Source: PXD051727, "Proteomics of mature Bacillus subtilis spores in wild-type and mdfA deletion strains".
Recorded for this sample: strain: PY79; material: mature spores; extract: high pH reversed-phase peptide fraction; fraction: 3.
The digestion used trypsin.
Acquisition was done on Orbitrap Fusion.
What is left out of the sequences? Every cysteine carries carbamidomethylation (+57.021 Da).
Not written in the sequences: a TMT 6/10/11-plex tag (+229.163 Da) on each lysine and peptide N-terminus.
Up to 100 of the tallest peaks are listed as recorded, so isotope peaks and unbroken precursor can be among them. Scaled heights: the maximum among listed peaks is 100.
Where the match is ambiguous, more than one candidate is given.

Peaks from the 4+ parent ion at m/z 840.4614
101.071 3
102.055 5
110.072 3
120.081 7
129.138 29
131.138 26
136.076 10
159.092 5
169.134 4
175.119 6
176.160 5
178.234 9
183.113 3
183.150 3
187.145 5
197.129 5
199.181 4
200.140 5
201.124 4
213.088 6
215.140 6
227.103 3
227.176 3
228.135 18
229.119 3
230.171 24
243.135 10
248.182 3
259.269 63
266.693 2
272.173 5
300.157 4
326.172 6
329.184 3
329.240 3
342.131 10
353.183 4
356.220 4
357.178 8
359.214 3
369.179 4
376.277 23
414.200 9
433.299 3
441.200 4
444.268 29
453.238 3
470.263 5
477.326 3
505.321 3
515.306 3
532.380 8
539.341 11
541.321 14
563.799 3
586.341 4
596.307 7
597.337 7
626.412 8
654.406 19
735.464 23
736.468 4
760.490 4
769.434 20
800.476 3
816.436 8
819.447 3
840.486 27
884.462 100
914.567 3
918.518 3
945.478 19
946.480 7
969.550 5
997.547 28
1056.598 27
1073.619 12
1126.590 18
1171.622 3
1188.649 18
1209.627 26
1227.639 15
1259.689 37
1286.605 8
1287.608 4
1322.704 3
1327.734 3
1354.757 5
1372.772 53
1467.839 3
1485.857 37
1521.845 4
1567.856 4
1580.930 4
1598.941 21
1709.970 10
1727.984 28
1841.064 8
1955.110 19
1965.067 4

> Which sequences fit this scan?
1. VDPIDDIETINLELILADM[Oxidation]ETVEKR - 99%

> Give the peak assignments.
mz,ion
102.06,imm E
129.14,reporter
131.14,reporter
175.12,y1
230.17,intact tag
266.69,y2++
300.16,int LAD
326.17,int DPI
329.18,int TIN
329.24,b1
356.22,int LEL
357.18,int NLE
441.20,int DPID
444.27,b2
470.26,int INLE
532.38,y2
541.32,b3
626.41,a4
654.41,b4
760.49,y4
769.43,b5
884.46,b6
969.55,a7
997.55,b7
1073.62,y7-CH4SO
1126.59,b8
1188.65,y8-CH4SO
1209.63,b9-H2O
1227.64,b9
1259.69,y9-CH4SO
1322.70,b10-H2O
1372.77,y10-CH4SO
1485.86,y11-CH4SO
1567.86,b12
1598.94,y12-CH4SO
1727.98,y13-CH4SO
1841.06,y14-CH4SO
1955.11,y15-CH4SO

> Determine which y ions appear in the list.
y1, y2 and y4.

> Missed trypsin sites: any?
1, on the C-terminal side of K24.

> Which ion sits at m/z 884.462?
m/z 884.462: b6, the first 6 residues (VDPIDD), charge 1+.

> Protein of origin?
Ribosome-binding ATPase YchF (ychF, P37518), residues 119 to 143.